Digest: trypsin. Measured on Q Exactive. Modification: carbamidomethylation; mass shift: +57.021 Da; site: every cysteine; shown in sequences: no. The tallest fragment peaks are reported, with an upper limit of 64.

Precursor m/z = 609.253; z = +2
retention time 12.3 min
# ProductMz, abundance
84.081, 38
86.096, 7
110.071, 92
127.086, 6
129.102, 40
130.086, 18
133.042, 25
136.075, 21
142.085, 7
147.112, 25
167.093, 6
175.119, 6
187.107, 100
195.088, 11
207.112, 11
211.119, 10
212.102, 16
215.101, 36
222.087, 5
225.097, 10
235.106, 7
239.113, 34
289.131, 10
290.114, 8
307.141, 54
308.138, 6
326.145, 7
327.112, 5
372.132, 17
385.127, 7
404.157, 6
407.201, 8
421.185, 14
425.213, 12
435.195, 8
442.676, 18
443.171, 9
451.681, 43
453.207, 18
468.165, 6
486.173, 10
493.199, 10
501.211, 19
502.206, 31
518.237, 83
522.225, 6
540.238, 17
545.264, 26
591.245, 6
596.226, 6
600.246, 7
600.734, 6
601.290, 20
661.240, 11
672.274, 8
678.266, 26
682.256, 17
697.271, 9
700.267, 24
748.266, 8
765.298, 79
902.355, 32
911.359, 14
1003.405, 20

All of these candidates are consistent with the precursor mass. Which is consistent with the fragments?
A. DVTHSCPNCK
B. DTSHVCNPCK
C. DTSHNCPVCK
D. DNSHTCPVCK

Best fit: A

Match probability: 0.99
Peak assignments:
187.107 → a(2)
110.071 → Imm-H
518.237 → y(4)
765.298 → y(6)
307.141 → y(2)
451.681 → y(7)(2+)
129.102 → y(1)-H2O
84.081 → Imm-K-NH3
215.101 → b(2)
239.113 → internal TH
902.355 → y(7)
502.206 → y(8)(2+)
678.266 → y(5)
147.112 → y(1)
133.042 → Imm-C(cam)
700.267 → b(6)
1003.405 → y(8)
501.211 → y(4)-NH3
453.207 → b(4)
442.676 → y(7)-H2O(2+)
130.086 → y(1)-NH3
372.132 → internal CPN
682.256 → b(6)-H2O
540.238 → b(5)
212.102 → internal PN
911.359 → b(8)
421.185 → y(3)
425.213 → a(4)
661.240 → y(5)-NH3
486.173 → internal THSC
211.119 → internal TH-CO
493.199 → y(8)-H2O(2+)
225.097 → internal HS
289.131 → y(2)-H2O
443.171 → y(7)-NH3(2+)
748.266 → y(6)-NH3
290.114 → y(2)-NH3
672.274 → a(6)
435.195 → b(4)-H2O
385.127 → internal HSC
326.145 → internal THS
600.246 → precursor-H2O(2+)
522.225 → b(5)-H2O
600.734 → precursor-NH3(2+)
404.157 → y(3)-NH3